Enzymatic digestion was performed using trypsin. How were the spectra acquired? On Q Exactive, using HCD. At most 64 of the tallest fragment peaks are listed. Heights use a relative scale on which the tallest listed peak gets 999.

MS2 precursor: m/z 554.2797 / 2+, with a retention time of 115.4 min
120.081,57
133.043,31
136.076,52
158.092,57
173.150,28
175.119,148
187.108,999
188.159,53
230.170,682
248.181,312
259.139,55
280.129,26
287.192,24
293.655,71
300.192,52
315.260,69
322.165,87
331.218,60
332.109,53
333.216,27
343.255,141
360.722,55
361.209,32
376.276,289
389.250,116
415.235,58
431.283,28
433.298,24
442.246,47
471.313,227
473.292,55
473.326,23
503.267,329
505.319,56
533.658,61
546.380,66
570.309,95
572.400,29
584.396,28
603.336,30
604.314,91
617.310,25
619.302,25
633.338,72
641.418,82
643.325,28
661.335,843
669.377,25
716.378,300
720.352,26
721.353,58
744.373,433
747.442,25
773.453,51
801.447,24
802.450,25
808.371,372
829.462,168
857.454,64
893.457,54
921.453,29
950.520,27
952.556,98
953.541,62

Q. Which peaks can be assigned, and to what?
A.
187.11	y(2) +PA
300.19	y(3) +L
331.22	b(1) +(+229.16)-T
503.27	b(3) +GD
604.31	b(4) +T
661.34	b(5) +G
808.37	b(6) +M(+15.99)
921.45	b(7) +L
643.33	b(5)-H2O
744.37	b(6)-CH4SO
857.45	b(7)-CH4SO
633.34	a(5)
893.46	a(7)
230.17	whole tag

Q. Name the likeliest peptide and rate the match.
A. (+229.16)-TGDTGM(+15.99)LPA
How sure: 99%

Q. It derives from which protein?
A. LIM and SH3 domain protein 1 (LASP1, Q14847), residues 247 to 255.